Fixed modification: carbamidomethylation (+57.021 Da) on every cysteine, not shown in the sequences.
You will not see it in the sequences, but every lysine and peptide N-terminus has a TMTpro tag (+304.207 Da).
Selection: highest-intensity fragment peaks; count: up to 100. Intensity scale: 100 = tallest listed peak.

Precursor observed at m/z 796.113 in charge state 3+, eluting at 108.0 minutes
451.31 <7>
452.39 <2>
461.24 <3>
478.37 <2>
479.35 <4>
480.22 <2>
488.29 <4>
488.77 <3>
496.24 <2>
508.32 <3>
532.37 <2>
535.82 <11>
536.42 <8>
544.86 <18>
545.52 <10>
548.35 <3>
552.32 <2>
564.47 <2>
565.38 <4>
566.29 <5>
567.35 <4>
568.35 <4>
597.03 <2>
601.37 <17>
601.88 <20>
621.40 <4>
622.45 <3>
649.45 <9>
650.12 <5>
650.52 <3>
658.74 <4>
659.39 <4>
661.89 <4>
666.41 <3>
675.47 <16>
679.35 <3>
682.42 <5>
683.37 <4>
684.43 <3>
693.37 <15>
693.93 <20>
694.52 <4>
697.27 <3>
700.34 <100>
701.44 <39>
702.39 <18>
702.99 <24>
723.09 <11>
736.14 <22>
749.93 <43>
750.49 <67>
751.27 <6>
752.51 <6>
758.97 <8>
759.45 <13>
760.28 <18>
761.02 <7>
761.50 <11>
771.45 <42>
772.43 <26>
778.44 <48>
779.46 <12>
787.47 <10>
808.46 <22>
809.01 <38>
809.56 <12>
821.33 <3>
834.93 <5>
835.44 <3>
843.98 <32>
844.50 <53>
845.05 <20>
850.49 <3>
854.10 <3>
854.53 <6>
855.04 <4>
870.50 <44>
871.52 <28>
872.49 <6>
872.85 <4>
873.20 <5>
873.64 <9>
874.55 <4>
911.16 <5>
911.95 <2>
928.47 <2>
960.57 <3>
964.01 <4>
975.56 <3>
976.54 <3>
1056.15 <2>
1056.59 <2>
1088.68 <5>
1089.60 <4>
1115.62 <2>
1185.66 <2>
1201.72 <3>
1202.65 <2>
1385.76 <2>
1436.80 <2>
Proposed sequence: VNEINTLLDSLVAPAANATR
Confidence: 0.99
Could also be: none
Mods: only the fixed ones | Molecular formula: C97[13C]7H177N27[15N]2O34 | Calculated monoisotopic mass: 2385.3188 Da | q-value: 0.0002 | From protein: Circadian input-output histidine kinase CikA (KY5_2675, A0A291Q895) | Position in protein: 134-153 | Protein's organism: Streptomyces formicae | Order not fixed by the main ion series: V1-I4, N5-T6, S10-L11, P14-A15, N17-R20
Labelled peaks: {"700.34": "y7", "870.50": "y9", "749.93": "b11-H2O(2+)", "771.45": "y8", "701.44": "y7 M+1", "843.98": "b13(2+)", "871.52": "y9 M+1", "772.43": "y8 M+1", "808.46": "b12(2+)", "544.86": "b7(2+)", "760.28": "b4", "601.37": "b8(2+)", "693.37": "b10-H2O(2+)", "535.82": "y11(2+)", "1088.68": "b7", "1089.60": "b7 M+1", "461.24": "y4", "975.56": "b6", "1201.72": "b8", "532.37": "y5", "1185.66": "y12", "1202.65": "b8 M+1"}

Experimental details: The analysed material came from Streptomyces formicae. Sample details: material: whole-cell biomass; medium: SFM agar; time: 5 days growth. Digest: trypsin. The measurements used Orbitrap Eclipse as the mass spectrometer and CID for fragmentation. Fragment m/z values are accurate only to about 0.5.